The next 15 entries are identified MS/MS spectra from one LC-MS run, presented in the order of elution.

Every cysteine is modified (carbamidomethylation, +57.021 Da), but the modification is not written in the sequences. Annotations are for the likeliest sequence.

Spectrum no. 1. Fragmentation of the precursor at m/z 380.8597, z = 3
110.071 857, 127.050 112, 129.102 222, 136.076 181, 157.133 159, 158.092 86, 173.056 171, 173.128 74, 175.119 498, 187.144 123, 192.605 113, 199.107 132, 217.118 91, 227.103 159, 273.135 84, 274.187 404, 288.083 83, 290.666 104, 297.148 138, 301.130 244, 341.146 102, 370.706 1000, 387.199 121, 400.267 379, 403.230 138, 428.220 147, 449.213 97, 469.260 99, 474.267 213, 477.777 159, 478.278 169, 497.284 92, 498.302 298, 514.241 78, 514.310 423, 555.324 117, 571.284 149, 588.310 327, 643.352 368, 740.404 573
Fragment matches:
| m/z | ion |
|---|---|
| 175.12 | y1 |
| 400.27 | y3 |
| 514.31 | y4 |
| 643.35 | y5 |
| 740.40 | y6 |
| 370.71 | y6++ |
| 428.22 | y7++ |
| 514.24 | y9++ |
| 158.09 | y1-NH3 |
| 497.28 | y4-NH3 |
| 173.06 | int GD |
| 199.11 | int PE-CO |
| 227.10 | int PE |
| 288.08 | int GDD |
| 341.15 | int PEN |
Match: IGDDPENPKR - confident
Calculated mass: 1139.5571 Da
Mass error: +0.1 ppm
Measured neutral mass: 1139.557 Da

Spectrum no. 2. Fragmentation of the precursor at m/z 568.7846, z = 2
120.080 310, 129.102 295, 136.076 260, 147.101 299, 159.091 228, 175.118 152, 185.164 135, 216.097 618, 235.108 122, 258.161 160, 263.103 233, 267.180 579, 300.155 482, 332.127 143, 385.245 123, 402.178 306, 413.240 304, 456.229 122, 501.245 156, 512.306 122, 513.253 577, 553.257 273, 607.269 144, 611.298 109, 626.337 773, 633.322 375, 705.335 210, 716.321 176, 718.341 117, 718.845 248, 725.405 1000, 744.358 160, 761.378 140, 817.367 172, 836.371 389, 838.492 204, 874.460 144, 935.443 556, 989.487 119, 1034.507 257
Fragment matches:
| m/z | ion |
|---|---|
| 633.32 | y6 |
| 761.38 | y7 |
| 874.46 | y8 |
| 989.49 | y9 |
| 263.10 | b2 |
| 129.10 | y1-H2O |
| 744.36 | y7-NH3 |
| 235.11 | a2 |
| 120.08 | immonium F |
Match: FDLQGESVNK - fairly confident
Calculated mass: 1135.5510 Da
Mass error: +3.2 ppm
Measured neutral mass: 1135.555 Da

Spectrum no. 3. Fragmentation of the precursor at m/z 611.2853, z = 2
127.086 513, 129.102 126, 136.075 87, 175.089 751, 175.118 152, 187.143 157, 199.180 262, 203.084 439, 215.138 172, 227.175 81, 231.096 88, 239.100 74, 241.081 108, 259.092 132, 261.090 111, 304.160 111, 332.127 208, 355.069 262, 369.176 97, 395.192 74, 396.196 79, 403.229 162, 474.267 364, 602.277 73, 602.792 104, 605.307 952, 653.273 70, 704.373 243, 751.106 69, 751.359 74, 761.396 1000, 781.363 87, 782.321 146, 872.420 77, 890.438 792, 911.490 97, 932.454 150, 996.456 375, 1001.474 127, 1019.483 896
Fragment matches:
| m/z | ion |
|---|---|
| 175.12 | y1 |
| 304.16 | y2 |
| 403.23 | y3 |
| 474.27 | y4 |
| 605.31 | y5 |
| 704.37 | y6 |
| 761.40 | y7 |
| 890.44 | y8 |
| 1019.48 | y9 |
| 203.08 | b2 |
| 332.13 | b3 |
| 872.42 | y8-H2O |
| 1001.47 | y9-H2O |
| 175.09 | a2 |
| 602.28 | precursor-H2O++ |
| 231.10 | int EE-CO |
| 241.08 | int EE-H2O |
| 259.09 | int EE |
| 261.09 | int ME |
Match: AMEEGVMAVER - confident
Calculated mass: 1220.5529 Da
Mass error: +2.5 ppm
Measured neutral mass: 1220.556 Da

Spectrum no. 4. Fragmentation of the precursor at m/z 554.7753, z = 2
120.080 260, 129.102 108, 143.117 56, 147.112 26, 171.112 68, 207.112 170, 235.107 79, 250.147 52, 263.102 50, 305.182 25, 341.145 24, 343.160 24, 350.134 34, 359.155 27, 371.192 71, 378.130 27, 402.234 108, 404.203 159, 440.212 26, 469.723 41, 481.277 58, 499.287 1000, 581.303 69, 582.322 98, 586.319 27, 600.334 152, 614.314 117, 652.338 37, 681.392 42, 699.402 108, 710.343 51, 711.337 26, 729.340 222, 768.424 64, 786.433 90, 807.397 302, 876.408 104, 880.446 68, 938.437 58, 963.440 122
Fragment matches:
| m/z | ion |
|---|---|
| 581.30 | y5 |
| 710.34 | y6 |
| 807.40 | y7 |
| 404.20 | y7++ |
| 938.44 | y8 |
| 469.72 | y8++ |
| 171.11 | b2 |
| 143.12 | a2 |
| 120.08 | immonium F |
Match: AVMPESTFAR - fairly confident
Calculated mass: 1107.5383 Da
Mass error: -2.0 ppm
Measured neutral mass: 1107.536 Da
Probably mixed in: LKGEATVSFDDPPSAK [z=3] - y1 147.11, y3 305.18, y4 402.23, b5 499.29, b6 600.33, y6 614.31, b7 699.40, y7 729.34, b8 786.43, y8 876.41, y9 963.44

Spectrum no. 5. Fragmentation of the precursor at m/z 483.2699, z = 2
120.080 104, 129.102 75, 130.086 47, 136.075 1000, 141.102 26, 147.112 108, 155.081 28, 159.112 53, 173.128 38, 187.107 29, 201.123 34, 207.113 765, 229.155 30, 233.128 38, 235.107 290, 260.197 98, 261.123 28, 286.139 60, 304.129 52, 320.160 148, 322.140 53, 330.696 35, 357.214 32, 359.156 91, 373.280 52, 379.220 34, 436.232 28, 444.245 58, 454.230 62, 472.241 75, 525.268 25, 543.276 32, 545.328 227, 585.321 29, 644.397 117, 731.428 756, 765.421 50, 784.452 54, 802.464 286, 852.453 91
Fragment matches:
| m/z | ion |
|---|---|
| 147.11 | y1 |
| 260.20 | y2 |
| 373.28 | y3 |
| 545.33 | y5 |
| 644.40 | y6 |
| 731.43 | y7 |
| 802.46 | y8 |
| 235.11 | b2 |
| 322.14 | b3 |
| 129.10 | y1-H2O |
| 130.09 | y1-NH3 |
| 357.21 | y7-H2O++ |
| 784.45 | y8-H2O |
| 304.13 | b3-H2O |
| 207.11 | a2 |
| 159.11 | int SV-CO |
| 187.11 | int SV |
| 286.14 | int GDI |
| 359.16 | int SVGD |
| 136.08 | immonium Y |
Match: YASVGDIIK - confident
Calculated mass: 964.5229 Da
Mass error: +2.4 ppm
Measured neutral mass: 964.525 Da

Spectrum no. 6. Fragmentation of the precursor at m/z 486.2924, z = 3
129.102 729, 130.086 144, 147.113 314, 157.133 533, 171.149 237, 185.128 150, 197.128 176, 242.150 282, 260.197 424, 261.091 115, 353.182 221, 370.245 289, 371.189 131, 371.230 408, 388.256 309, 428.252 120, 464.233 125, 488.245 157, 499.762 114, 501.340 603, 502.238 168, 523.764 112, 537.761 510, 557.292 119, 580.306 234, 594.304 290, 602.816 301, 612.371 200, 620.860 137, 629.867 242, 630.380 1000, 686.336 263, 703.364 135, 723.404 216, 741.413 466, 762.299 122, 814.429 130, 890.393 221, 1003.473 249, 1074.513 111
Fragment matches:
| m/z | ion |
|---|---|
| 147.11 | y1 |
| 260.20 | y2 |
| 629.87 | y11++ |
| 129.10 | y1-H2O |
| 130.09 | y1-NH3 |
| 620.86 | y11-H2O++ |
| 171.15 | a2 |
Match: VVEGETLKVELLK - fairly confident
Calculated mass: 1455.8548 Da
Mass error: +0.4 ppm
Measured neutral mass: 1455.855 Da

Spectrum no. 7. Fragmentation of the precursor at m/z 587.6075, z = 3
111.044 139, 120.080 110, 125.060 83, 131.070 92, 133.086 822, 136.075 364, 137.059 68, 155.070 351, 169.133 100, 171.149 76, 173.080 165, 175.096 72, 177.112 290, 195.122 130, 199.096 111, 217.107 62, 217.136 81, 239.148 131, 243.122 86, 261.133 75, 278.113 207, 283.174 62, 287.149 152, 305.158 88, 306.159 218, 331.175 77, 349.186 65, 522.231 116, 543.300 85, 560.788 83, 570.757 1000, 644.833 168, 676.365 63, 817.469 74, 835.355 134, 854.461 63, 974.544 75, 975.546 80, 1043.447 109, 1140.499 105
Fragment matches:
| m/z | ion |
|---|---|
| 306.16 | y2 |
| 1043.45 | y9 |
| 1140.50 | y10 |
| 570.76 | y10++ |
| 278.11 | b3 |
| 522.23 | b5 |
| 120.08 | immonium F |
| 136.08 | immonium Y |
Match: GGYFPVPPVDSSHDMR - fairly confident
Calculated mass: 1759.7988 Da
Mass error: +1.1 ppm
Measured neutral mass: 1759.801 Da

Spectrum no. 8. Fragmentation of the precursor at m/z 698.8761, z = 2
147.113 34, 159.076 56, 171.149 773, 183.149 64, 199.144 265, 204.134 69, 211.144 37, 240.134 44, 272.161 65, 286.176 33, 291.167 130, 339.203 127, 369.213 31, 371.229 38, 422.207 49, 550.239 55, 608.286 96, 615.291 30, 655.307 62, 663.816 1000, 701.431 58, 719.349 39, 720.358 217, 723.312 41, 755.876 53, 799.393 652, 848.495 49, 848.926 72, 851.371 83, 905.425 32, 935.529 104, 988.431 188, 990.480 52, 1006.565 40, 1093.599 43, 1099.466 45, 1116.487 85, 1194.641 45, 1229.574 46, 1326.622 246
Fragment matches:
| m/z | ion |
|---|---|
| 701.43 | y7 |
| 848.50 | y8 |
| 935.53 | y9 |
| 1006.57 | y10 |
| 1093.60 | y11 |
| 1194.64 | y12 |
Match: TTTSASFATGLALR - fairly confident
Calculated mass: 1395.7358 Da
Mass error: +1.3 ppm
Measured neutral mass: 1395.738 Da

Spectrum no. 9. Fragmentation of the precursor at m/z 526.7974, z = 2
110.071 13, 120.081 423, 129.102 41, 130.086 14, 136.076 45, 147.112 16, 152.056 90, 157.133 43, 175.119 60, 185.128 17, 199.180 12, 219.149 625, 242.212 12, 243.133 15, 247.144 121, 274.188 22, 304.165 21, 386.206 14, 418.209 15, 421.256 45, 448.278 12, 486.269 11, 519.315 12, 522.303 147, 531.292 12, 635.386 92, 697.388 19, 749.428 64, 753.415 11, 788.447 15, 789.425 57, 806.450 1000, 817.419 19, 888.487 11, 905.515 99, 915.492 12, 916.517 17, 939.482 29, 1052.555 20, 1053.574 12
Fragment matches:
| m/z | ion |
|---|---|
| 175.12 | y1 |
| 274.19 | y2 |
| 421.26 | y3 |
| 522.30 | y4 |
| 635.39 | y5 |
| 749.43 | y6 |
| 806.45 | y7 |
| 905.52 | y8 |
| 247.14 | b2 |
| 304.17 | b3 |
| 418.21 | b4 |
| 531.29 | b5 |
| 788.45 | y7-H2O |
| 789.43 | y7-NH3 |
| 888.49 | y8-NH3 |
| 219.15 | a2 |
| 120.08 | immonium F |
Match: FVGNLTFVR - confident
Calculated mass: 1051.5815 Da
Mass error: -1.2 ppm
Measured neutral mass: 1051.580 Da

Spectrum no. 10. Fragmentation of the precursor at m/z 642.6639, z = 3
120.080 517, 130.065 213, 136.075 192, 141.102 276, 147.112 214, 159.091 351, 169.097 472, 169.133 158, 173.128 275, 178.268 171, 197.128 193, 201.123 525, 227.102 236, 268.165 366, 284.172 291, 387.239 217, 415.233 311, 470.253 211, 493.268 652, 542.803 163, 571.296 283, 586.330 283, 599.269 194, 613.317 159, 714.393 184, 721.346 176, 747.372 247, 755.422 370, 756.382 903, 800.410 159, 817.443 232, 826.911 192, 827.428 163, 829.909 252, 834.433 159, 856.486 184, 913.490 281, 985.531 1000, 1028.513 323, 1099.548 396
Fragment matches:
| m/z | ion |
|---|---|
| 147.11 | y1 |
| 284.17 | y2 |
| 470.25 | y3 |
| 571.30 | y4 |
| 755.42 | y6 |
| 913.49 | y8 |
| 1028.51 | y9 |
| 1099.55 | y10 |
| 756.38 | y14++ |
| 829.91 | y15++ |
| 169.10 | b2 |
| 268.17 | b3 |
| 415.23 | b4 |
| 827.43 | b8 |
| 747.37 | y14-H2O++ |
| 141.10 | a2 |
| 387.24 | a4 |
| 169.13 | int PV-CO |
| 197.13 | int PV |
| 227.10 | int PE |
| 599.27 | int PESVAD |
| 120.08 | immonium F |
| 159.09 | immonium W |
Match: APVFPESVADGTIATWHK - confident
Calculated mass: 1924.9683 Da
Mass error: +0.8 ppm
Measured neutral mass: 1924.970 Da

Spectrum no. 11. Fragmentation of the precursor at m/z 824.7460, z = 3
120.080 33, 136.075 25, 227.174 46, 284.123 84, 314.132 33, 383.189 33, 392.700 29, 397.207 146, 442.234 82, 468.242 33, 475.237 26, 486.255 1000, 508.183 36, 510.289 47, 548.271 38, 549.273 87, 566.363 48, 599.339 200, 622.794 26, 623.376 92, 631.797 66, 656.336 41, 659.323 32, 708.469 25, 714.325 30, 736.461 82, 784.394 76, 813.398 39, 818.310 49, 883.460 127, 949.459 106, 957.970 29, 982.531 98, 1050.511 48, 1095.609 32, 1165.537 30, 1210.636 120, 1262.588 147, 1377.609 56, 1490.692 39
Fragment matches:
| m/z | ion |
|---|---|
| 949.46 | y9 |
| 475.24 | y9++ |
| 1050.51 | y10 |
| 1165.54 | y11 |
| 1262.59 | y12 |
| 631.80 | y12++ |
| 1377.61 | y13 |
| 1490.69 | y14 |
| 656.34 | b6 |
| 784.39 | b7 |
| 392.70 | b7++ |
| 883.46 | b8 |
| 442.23 | b8++ |
| 982.53 | b9 |
| 1095.61 | b10 |
| 1210.64 | b11 |
| 622.79 | y12-H2O++ |
| 314.13 | int PDT |
| 120.08 | immonium F |
Match: DRDGLVQVVIDPDTPEAFATADK - fairly confident
Calculated mass: 2471.2180 Da
Mass error: -0.7 ppm
Measured neutral mass: 2471.216 Da

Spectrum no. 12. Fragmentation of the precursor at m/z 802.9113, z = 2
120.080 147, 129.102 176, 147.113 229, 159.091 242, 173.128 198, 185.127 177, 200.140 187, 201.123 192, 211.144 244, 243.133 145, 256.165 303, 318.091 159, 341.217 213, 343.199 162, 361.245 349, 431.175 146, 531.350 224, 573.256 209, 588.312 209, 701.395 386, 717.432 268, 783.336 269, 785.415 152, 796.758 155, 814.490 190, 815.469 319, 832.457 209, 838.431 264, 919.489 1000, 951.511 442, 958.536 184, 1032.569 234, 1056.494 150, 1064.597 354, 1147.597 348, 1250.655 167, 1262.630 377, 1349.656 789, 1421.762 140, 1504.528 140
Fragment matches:
| m/z | ion |
|---|---|
| 147.11 | y1 |
| 361.25 | y3 |
| 531.35 | y5 |
| 717.43 | y6 |
| 832.46 | y7 |
| 919.49 | y8 |
| 1032.57 | y9 |
| 1147.60 | y10 |
| 1262.63 | y11 |
| 1349.66 | y12 |
| 256.17 | b3 |
| 343.20 | b4 |
| 573.26 | b6 |
| 129.10 | y1-H2O |
| 173.13 | int IS-CO |
| 185.13 | int AI |
| 201.12 | int IS |
| 318.09 | int SDD |
| 431.18 | int ISDD |
| 159.09 | immonium W |
Match: AAISDDISDWGITLK - confident
Calculated mass: 1603.8094 Da
Mass error: -0.8 ppm
Measured neutral mass: 1603.808 Da

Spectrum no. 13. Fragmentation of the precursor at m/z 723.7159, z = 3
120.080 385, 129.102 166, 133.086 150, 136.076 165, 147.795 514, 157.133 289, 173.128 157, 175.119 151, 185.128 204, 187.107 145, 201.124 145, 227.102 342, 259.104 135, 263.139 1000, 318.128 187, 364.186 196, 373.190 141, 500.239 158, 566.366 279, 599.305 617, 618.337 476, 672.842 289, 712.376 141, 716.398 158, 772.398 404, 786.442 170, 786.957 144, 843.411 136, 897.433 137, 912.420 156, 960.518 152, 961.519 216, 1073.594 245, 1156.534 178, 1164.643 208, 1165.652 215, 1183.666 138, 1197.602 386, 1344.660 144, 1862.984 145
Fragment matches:
| m/z | ion |
|---|---|
| 175.12 | y1 |
| 712.38 | y6 |
| 843.41 | y7 |
| 1197.60 | y11 |
| 599.31 | y11++ |
| 1344.66 | y12 |
| 672.84 | y12++ |
| 185.13 | b2 |
| 500.24 | b5 |
| 157.13 | a2 |
| 120.08 | immonium F |
Match: ALEDAILVFPGTVMVVSHDR - fairly confident
Calculated mass: 2168.1300 Da
Mass error: -1.9 ppm
Measured neutral mass: 2168.126 Da

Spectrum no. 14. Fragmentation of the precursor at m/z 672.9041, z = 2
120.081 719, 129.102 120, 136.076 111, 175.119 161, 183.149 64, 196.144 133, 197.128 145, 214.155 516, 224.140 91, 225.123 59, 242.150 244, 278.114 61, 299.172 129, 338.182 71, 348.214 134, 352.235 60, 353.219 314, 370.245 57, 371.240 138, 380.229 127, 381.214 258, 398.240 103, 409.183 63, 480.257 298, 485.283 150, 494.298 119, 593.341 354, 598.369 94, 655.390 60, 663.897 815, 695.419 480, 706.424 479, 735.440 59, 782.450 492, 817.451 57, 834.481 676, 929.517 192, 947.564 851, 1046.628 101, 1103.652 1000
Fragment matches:
| m/z | ion |
|---|---|
| 175.12 | y1 |
| 338.18 | y2 |
| 480.26 | y4 |
| 593.34 | y5 |
| 706.42 | y6 |
| 834.48 | y7 |
| 947.56 | y8 |
| 1046.63 | y9 |
| 1103.65 | y10 |
| 242.15 | b2 |
| 299.17 | b3 |
| 398.24 | b4 |
| 817.45 | y7-NH3 |
| 224.14 | b2-H2O |
| 225.12 | b2-NH3 |
| 380.23 | b4-H2O |
| 381.21 | b4-NH3 |
| 494.30 | b5-NH3 |
| 735.44 | b7-NH3 |
| 214.16 | a2 |
| 370.25 | a4 |
| 663.90 | precursor-H2O++ |
| 136.08 | immonium Y |
Match: QIGVLQLIAAYR - confident
Calculated mass: 1343.7925 Da
Mass error: +0.8 ppm
Measured neutral mass: 1343.794 Da

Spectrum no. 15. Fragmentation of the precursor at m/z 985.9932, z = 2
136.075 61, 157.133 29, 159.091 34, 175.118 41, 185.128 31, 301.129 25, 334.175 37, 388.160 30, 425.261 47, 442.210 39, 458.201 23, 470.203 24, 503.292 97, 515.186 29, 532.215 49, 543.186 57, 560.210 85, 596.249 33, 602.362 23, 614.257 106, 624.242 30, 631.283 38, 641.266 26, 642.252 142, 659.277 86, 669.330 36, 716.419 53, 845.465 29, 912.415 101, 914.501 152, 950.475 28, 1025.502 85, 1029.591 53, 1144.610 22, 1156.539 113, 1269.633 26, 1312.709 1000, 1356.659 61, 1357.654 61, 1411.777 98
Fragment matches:
| m/z | ion |
|---|---|
| 175.12 | y1 |
| 845.47 | y7 |
| 1029.59 | y9 |
| 1144.61 | y10 |
| 1312.71 | y12 |
| 1411.78 | y13 |
| 560.21 | b5 |
| 659.28 | b6 |
| 543.19 | b5-NH3 |
| 641.27 | b6-H2O |
| 642.25 | b6-NH3 |
| 532.22 | a5 |
| 631.28 | a6 |
| 157.13 | int AI-CO |
| 185.13 | int AI |
| 301.13 | int NW |
| 388.16 | int SNW |
| 159.09 | immonium W |
Match: GDSNWVPADAIESIEVIR - fairly confident
Calculated mass: 1969.9745 Da
Mass error: -1.4 ppm
Measured neutral mass: 1969.972 Da

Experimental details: Cleaved with trypsin. Measured on LTQ Orbitrap (HCD).